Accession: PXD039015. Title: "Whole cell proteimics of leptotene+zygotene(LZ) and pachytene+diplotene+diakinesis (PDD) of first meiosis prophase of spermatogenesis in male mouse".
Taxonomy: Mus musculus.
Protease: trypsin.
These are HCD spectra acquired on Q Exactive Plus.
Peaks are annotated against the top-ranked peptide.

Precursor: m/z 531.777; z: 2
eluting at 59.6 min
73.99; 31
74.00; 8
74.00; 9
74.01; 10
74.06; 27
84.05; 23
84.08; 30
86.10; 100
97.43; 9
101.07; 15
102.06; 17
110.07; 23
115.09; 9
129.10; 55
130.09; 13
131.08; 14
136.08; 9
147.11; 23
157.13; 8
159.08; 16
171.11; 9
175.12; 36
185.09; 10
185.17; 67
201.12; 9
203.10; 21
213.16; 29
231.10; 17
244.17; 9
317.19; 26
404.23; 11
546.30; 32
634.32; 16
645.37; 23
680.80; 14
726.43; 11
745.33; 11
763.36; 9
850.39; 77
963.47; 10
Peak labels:
- y1, 175.12
- y3, 317.19
- y4, 404.23
- y6, 634.32
- y7, 763.36
- y8, 850.39
- y9, 963.47
- b2, 213.16
- a2, 185.17
- int SA-28, 131.08
- int SA, 159.08
- int LS, 201.12
- int ET-28, 203.10
- int ET, 231.10
- imm(T), 74.06
- imm(E-18), 84.05
- imm(L/I), 86.10
- imm(E), 102.06
Interpretation: VLSETESAAR, probability 99%
Modified residues: none
Elemental formula: C43H75N13O18
Calculated mass: 1061.5353 Da
Matched intensity: 59%
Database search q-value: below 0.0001